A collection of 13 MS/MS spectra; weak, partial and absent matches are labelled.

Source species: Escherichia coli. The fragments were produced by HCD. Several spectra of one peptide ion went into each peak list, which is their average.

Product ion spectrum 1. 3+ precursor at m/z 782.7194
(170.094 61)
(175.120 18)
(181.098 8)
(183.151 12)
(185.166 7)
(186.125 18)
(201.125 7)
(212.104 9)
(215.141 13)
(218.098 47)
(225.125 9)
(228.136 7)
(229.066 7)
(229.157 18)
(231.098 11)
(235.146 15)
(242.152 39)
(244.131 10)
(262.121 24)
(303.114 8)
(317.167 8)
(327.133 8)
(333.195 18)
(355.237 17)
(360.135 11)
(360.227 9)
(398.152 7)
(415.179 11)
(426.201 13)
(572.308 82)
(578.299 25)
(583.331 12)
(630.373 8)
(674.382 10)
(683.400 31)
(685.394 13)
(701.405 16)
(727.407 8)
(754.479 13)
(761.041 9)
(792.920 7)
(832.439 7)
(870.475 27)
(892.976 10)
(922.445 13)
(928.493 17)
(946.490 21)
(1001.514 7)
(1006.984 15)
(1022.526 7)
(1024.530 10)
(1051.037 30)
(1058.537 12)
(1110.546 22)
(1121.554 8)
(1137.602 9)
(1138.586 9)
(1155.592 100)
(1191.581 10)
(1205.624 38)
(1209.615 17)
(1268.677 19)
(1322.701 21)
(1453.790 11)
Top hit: NMGGMASLMGKLPGMGQIPDNVK - 0.99
Peak identities:
mz,ion
186.13,int GK
201.13,int SL
218.10,a2+
229.07,b2-NH3+
229.16,y2-NH3+
242.15,int QI
303.11,b3+
317.17,int MGK
327.13,int PDN
360.14,b4+
360.23,y3+
426.20,int PDNV
572.31,y5+
578.30,y11++
685.39,y6+
727.41,y14++
792.92,y15++
870.48,y8+
892.98,y17++
928.49,y18++
1001.51,y9+
1022.53,y20++
1051.04,y21++
1058.54,y10+
1155.59,y11+
1191.58,b12+
1268.68,y12+
1453.79,y14+

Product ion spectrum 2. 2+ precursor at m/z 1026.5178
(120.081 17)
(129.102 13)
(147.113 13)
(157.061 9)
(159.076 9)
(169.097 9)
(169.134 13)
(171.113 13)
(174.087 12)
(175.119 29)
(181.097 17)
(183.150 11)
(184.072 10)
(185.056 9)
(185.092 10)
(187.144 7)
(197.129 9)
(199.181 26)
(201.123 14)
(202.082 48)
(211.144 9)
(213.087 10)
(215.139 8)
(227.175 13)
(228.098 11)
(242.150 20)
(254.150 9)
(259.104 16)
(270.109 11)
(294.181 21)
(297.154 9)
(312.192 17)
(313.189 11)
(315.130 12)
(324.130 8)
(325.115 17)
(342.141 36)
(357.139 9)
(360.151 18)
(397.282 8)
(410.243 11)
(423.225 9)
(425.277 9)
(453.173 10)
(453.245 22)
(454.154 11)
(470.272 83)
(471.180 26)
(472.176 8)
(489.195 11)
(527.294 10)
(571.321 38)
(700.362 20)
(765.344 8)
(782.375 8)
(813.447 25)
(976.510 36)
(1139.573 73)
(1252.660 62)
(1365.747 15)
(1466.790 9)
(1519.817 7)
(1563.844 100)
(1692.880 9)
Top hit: NSGTEPTIIYYLETPPTR - 0.99
Peak identities:
mz,ion
159.08,int GT
174.09,a2+
175.12,y1+
184.07,b2-H2O+
185.06,b2-NH3+
187.14,int TI-CO
197.13,int TI-H2O
199.18,int II-CO
202.08,b2+
215.14,int TI
227.18,int II
259.10,b3+
294.18,int PTI-H2O
312.19,int PTI
342.14,b4-H2O+
360.15,b4+
425.28,int PTII
453.25,y4-NH3+
470.27,y4+
471.18,b5-H2O+
472.18,b5-H2O+ isotope
489.20,b5+
571.32,y5+
700.36,y6+
782.38,b8-H2O+
813.45,y7+
976.51,y8+
1139.57,y9+
1252.66,y10+
1365.75,y11+
1466.79,y12+
1563.84,y13+
1692.88,y14+

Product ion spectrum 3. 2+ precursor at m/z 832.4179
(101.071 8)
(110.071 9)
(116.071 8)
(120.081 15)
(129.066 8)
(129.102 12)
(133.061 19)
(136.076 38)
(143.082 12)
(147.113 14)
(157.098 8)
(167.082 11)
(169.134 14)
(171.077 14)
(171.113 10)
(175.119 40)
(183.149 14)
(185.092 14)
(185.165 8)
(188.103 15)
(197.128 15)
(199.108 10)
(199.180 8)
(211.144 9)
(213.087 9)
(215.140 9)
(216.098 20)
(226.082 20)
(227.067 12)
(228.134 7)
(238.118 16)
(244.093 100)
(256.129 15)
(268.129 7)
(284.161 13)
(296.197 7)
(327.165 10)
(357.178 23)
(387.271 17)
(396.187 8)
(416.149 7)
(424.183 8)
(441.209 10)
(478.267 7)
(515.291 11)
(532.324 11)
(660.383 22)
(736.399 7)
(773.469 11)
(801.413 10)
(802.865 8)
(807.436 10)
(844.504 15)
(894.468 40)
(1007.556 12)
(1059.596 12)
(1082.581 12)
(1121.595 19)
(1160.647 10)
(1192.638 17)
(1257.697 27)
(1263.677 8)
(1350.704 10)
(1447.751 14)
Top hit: N[Deamidated]TPSAANISAYADIVR - 0.99
Peak identities:
mz,ion
136.08,immonium Y
175.12,y1+
238.12,int PSA-H2O
256.13,int PSA
327.17,int PSAA
357.18,int TPSA
387.27,y3+
441.21,int PSAAN
736.40,y6+
807.44,y7+
894.47,y8+
1007.56,y9+
1121.60,y10+
1192.64,y11+
1263.68,y12+
1350.70,y13+
1447.75,y14+

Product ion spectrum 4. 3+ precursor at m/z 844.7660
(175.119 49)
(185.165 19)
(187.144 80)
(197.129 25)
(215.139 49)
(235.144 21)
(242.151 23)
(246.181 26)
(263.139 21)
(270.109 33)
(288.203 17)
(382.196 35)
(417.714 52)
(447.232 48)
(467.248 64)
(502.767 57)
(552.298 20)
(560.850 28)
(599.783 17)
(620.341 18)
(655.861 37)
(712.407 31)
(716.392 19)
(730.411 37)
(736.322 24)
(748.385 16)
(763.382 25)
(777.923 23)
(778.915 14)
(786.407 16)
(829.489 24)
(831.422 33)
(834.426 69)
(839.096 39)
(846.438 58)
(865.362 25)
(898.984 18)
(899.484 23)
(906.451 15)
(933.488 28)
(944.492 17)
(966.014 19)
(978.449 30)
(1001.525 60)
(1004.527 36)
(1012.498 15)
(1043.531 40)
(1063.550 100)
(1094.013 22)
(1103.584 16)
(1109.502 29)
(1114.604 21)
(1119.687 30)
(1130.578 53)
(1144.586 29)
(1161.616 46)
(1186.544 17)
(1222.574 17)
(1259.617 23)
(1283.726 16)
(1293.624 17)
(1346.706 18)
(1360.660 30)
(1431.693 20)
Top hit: NRREEILQSLALMLESSDGSQR - 0.90
Peak identities:
mz,ion
175.12,y1+
447.23,y4+
620.34,b10++
655.86,b11++
712.41,b12++
736.32,y7+
777.92,b13++
839.10,prec-NH3+++
865.36,y8+
898.98,b15++
899.48,b15++ isotope
933.49,b16-H2O++
978.45,y9+
1043.53,b18++
1063.55,b19-NH3++
1109.50,y10+
1222.57,y11+
1293.62,y12+

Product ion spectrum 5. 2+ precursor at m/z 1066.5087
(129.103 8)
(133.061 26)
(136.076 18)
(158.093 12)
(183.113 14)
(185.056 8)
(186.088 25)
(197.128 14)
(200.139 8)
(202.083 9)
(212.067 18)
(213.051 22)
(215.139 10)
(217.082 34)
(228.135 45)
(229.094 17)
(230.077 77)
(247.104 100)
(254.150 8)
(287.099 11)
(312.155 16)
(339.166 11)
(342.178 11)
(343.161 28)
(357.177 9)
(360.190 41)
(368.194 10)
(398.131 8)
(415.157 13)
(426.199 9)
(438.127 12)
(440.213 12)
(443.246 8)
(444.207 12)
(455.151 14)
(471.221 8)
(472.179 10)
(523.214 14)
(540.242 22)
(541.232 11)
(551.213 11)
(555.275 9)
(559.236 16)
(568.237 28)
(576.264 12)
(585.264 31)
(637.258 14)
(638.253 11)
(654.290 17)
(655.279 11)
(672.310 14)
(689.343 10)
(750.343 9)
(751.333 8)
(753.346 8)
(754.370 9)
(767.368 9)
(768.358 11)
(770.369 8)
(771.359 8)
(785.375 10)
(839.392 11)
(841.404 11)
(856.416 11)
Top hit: NANDGISLAQTTEGALSEINN - 0.99
Peak identities:
mz,ion
133.06,y1+
158.09,a2+
186.09,b2+
200.14,int IN-CO
217.08,int SE
228.14,int IN
229.09,y2-H2O+
230.08,y2-NH3+
247.10,y2+
287.10,int NDG
339.17,int EIN-H2O
342.18,y3-H2O+
343.16,y3-NH3+
357.18,int EIN
360.19,y3+
398.13,b4-NH3+
415.16,b4+
443.25,int LSEI
444.21,int SEIN
455.15,b5-NH3+
471.22,y4-H2O+
472.18,b5+
559.24,y5-NH3+
568.24,b6-NH3+
576.26,y5+
585.26,b6+
654.29,b7-H2O+
689.34,y6+
767.37,b8-H2O+
768.36,b8-NH3+
785.38,b8+
839.39,b9-NH3+
856.42,b9+

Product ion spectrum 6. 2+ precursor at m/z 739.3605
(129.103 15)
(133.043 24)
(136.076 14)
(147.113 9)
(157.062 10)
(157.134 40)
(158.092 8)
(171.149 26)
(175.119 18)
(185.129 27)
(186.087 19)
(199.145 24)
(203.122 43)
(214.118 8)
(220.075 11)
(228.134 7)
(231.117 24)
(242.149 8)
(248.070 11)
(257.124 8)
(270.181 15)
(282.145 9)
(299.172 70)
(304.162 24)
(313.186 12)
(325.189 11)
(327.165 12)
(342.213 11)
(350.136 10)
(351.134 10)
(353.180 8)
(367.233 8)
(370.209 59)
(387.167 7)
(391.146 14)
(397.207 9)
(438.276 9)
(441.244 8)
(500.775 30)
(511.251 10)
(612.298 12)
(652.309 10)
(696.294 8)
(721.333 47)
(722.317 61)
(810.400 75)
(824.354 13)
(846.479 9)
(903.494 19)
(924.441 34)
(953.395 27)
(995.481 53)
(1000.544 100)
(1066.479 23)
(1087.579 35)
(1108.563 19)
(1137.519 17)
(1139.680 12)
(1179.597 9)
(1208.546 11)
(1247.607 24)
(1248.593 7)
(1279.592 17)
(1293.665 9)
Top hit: MVC[Carbamidomethyl]SPGGTTIEAVR - 0.90
Peak identities:
mz,ion
133.04,immonium C(cam)
158.09,y1-NH3+
175.12,y1+
203.12,a2+
231.12,b2+
391.15,b3+
500.78,y10++
846.48,y8+
903.49,y9+
1000.54,y10+
1087.58,y11+
1247.61,y12+
1248.59,y12+ isotope

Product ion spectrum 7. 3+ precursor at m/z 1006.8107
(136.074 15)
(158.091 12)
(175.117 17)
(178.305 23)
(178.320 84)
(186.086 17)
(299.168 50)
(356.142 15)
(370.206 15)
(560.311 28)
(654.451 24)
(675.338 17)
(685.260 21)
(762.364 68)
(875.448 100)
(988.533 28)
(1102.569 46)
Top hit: NALAPEEAEEINDEYDINIISDNSAIR - 0.90
Peak identities:
mz,ion
136.07,immonium Y
158.09,a2+
175.12,y1+
186.09,b2+
299.17,b3+
356.14,int PEE
370.21,b4+
560.31,y5+
675.34,y6+
685.26,int PEEAEE
762.36,y7+
875.45,y8+
988.53,y9+
1102.57,y10+

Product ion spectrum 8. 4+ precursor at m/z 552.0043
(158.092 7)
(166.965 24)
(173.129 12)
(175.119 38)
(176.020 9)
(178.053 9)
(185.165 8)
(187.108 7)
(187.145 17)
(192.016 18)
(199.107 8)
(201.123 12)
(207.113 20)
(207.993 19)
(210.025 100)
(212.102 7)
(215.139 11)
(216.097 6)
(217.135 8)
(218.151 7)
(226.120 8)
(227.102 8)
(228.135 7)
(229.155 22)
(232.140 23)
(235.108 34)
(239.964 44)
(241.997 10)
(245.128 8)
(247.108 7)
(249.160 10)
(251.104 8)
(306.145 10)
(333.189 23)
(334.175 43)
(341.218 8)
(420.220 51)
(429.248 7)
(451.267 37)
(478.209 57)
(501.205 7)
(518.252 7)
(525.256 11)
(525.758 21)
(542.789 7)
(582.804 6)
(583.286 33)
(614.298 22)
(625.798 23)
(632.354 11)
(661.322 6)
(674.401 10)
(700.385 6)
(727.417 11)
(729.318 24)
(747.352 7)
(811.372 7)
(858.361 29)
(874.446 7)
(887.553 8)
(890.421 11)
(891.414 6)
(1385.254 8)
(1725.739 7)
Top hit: N[Deamidated]THFQTVHGLDADGQYSSAR - 0.75; NTHFQTVHGLDADGQ[Deamidated]YSSAR - 0.10
The site of the modification is ambiguous.
Peak identities for the first candidate:
mz,ion
158.09,y1-NH3+
175.12,y1+
251.10,b4++
333.19,y3+
420.22,y4+
501.21,b4+
583.29,y5+
811.37,b7-H2O+

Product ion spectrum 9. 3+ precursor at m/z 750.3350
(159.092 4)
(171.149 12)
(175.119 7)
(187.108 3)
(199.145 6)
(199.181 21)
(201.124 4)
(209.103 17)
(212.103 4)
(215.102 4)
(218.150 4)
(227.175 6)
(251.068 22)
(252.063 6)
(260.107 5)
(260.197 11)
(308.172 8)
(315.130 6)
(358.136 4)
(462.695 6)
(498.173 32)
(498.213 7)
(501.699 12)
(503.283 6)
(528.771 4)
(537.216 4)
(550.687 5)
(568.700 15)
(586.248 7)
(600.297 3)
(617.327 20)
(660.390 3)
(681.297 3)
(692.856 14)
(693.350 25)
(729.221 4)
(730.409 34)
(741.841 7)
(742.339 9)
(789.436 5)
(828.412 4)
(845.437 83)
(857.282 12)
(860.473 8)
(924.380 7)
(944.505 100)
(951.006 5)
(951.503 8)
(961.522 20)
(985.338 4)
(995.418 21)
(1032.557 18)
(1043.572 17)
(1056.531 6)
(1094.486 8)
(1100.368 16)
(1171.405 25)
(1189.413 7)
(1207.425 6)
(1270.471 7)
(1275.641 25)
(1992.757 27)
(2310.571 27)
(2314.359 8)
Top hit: MSEQH[Phospho]AQGADAVVDLNNELK - 0.90
Peak identities:
mz,ion
260.20,y2+
315.13,int GADA
358.14,int NNE
503.28,y4+
600.30,y5-NH3+
617.33,y5+
730.41,y6+
828.41,y7-NH3+
845.44,y7+
944.51,y8+
1043.57,y9+

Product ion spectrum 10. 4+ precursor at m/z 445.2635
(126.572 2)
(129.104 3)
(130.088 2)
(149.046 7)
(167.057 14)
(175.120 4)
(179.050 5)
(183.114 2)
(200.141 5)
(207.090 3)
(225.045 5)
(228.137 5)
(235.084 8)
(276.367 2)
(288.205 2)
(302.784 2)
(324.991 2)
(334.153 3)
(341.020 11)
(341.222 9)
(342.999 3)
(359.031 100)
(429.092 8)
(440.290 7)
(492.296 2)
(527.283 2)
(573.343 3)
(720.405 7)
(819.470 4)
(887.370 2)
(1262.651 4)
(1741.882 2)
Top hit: NILVVVPSHVFGEVLR - 0.99
Peak identities:
mz,ion
175.12,y1+
200.14,a2+
228.14,b2+
288.21,y2+
341.22,b3+
440.29,b4+
573.34,y5+
720.41,y6+
819.47,y7+

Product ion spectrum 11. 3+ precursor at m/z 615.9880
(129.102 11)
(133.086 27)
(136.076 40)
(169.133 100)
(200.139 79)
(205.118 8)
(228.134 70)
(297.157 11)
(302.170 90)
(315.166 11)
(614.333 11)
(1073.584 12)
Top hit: NLSWLQYQQGQVVPVS - 0.90
Peak identities:
mz,ion
136.08,immonium Y
200.14,a2+
205.12,y2+
228.13,b2+
297.16,b3-H2O+
302.17,y3+
315.17,b3+
614.33,b5+

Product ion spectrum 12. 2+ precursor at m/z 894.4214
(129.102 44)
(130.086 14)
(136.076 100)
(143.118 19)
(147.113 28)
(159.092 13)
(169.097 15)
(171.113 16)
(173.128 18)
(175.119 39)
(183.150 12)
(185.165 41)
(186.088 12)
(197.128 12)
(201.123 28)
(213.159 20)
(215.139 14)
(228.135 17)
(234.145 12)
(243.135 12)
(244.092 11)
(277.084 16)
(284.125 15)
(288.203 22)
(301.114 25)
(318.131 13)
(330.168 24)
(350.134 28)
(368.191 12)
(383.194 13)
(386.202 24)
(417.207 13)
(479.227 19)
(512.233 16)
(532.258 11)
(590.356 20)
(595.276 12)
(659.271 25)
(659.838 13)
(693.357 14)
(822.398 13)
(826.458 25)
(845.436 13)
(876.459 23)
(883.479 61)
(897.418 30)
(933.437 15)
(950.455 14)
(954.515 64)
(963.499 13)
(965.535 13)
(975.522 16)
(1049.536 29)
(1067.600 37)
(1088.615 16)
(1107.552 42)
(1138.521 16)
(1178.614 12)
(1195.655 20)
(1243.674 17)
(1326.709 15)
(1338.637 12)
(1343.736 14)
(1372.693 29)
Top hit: M[Oxidation]TDFGLPLPHMGWNR - 0.90
Peak identities:
mz,ion
159.09,immonium W
175.12,y1+
532.26,y4+
897.42,y7+
1107.55,y9+

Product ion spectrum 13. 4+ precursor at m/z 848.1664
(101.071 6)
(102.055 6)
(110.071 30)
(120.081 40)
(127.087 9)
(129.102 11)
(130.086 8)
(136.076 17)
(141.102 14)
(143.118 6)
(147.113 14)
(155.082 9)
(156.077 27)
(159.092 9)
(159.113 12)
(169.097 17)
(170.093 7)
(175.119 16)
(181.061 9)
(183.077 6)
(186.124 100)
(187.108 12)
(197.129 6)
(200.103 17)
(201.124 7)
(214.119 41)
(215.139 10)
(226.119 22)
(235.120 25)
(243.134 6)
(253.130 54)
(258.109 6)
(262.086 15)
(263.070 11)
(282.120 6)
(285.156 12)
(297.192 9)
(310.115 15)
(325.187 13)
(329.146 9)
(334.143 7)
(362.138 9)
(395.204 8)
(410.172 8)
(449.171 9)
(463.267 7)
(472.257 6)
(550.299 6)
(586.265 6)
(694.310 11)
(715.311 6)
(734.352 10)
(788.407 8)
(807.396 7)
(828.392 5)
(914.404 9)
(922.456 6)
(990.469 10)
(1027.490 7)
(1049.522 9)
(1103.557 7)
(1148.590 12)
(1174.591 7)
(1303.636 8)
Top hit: NVAQEYLN[Deamidated]GHIPGAVFFDIEALSDHTSPLPH - 0.90
Peak identities:
mz,ion
101.07,immonium Q
102.06,immonium E
110.07,immonium H
120.08,immonium F
127.09,int PG-CO
136.08,immonium Y
155.08,int PG
156.08,y1+
186.12,a2+
200.10,int AQ
201.12,int LS
214.12,b2+
215.14,int IE-CO
226.12,int PGA
235.12,y2-H2O+
243.13,int IE
253.13,y2+
258.11,int QE
285.16,b3+
310.12,int N[Deamidated]GH
325.19,int PGAV
329.15,int AQE
395.20,b4-H2O+
410.17,int FFD
463.27,y4+
472.26,int PGAVF
550.30,y5+
788.41,y7+
1103.56,y10+
1174.59,y11+
1303.64,y12+